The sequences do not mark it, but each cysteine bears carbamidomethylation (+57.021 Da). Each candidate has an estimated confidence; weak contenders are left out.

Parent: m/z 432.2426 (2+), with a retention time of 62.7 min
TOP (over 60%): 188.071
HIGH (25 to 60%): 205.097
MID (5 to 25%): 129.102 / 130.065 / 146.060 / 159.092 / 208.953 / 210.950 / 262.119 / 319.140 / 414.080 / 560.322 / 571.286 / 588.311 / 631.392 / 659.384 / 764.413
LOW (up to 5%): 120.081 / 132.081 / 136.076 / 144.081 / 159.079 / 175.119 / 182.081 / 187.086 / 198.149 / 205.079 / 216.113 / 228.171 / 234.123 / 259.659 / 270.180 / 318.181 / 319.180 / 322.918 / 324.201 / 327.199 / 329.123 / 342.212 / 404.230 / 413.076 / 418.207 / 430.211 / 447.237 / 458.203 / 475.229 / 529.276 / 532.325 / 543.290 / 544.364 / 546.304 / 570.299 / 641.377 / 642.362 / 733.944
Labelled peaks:
ion	m/z
y1	205.10
y2	318.18
y6	764.41
b2	228.17
b3	342.21
b5	546.30
b6	659.38
y1-H2O	187.09
b3-H2O	324.20
b5-NH3	529.28
b6-H2O	641.38
b6-NH3	642.36
a6	631.39
NFG internal	319.14
KNFG internal	447.24
immonium F	120.08
immonium W	159.09
Candidate peptides: {"VKNFGIW": "98%"}
Molecular formula: C43H62N10O9; Precursor error: +0.6 ppm; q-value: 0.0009; Protein's organism: Mus musculus; Neutral mass: 862.471 Da; Residues the ladder does not order: F4-G5

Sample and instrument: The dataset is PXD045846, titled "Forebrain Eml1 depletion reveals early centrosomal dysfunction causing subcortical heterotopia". The sample material stems from Mus musculus. Enzymatic digestion was performed using trypsin. Instrument: Q Exactive; fragmentation: HCD.